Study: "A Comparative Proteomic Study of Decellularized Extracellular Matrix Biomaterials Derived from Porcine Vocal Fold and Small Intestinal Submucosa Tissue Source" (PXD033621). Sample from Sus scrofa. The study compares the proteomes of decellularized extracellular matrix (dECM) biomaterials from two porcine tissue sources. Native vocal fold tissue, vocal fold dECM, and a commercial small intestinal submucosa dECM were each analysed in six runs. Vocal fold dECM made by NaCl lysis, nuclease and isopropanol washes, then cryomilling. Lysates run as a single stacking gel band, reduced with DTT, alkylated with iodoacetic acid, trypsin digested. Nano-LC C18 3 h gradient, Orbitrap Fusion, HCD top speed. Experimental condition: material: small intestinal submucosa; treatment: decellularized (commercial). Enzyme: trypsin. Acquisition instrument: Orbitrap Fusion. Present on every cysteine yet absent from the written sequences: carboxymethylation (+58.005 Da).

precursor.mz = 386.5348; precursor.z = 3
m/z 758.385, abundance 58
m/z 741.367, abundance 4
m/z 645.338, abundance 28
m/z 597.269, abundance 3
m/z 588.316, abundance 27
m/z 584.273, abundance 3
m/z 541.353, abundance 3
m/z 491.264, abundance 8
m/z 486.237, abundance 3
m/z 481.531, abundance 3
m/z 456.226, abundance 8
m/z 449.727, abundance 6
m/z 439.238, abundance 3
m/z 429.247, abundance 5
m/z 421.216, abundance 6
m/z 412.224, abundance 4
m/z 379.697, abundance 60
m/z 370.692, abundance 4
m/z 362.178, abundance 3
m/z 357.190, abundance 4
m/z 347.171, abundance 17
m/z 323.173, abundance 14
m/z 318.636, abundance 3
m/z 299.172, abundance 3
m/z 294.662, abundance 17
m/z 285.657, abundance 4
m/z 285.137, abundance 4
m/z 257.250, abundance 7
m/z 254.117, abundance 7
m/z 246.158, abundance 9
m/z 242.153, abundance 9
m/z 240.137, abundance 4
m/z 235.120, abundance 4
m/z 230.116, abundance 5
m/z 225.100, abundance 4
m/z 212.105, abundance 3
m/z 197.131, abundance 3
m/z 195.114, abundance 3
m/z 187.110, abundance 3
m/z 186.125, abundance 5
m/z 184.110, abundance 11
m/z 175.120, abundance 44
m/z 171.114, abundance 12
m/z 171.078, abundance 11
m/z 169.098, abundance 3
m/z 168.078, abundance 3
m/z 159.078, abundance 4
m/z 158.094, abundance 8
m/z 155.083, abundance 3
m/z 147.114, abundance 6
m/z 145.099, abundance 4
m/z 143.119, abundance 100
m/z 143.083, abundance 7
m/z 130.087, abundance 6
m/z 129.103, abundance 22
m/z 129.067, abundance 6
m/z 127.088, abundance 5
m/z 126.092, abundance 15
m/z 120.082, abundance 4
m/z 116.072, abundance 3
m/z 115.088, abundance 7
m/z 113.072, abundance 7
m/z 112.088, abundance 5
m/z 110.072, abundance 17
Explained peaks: {"y1": 175.120, "y3": 347.171, "y5": 588.316, "y5++": 294.662, "y6": 645.338, "y6++": 323.173, "y7": 758.385, "y7++": 379.697, "b2": 171.114, "b3": 242.153, "b4": 299.172, "y1-NH3": 158.094, "y5-H2O++": 285.657, "y7-NH3": 741.367, "y7-H2O++": 370.692, "y8-H2O++": 421.216, "y9-H2O++": 449.727, "a2": 143.119, "internal AG": 129.067, "internal P(+15.99)G-CO": 143.083, "internal GT": 159.078, "internal P(+15.99)G": 171.078, "internal KG": 186.125, "internal AGT-H2O": 212.105, "internal AGT": 230.116, "internal P(+15.99)GP(+15.99)K": 412.224, "internal P(+15.99)GP(+15.99)KGD": 584.273, "immonium R-NH3": 112.088}
ID: GIAGTP(+15.99)GP(+15.99)KGDR (prob. 75%)
Precursor neutral mass: 1156.583 Da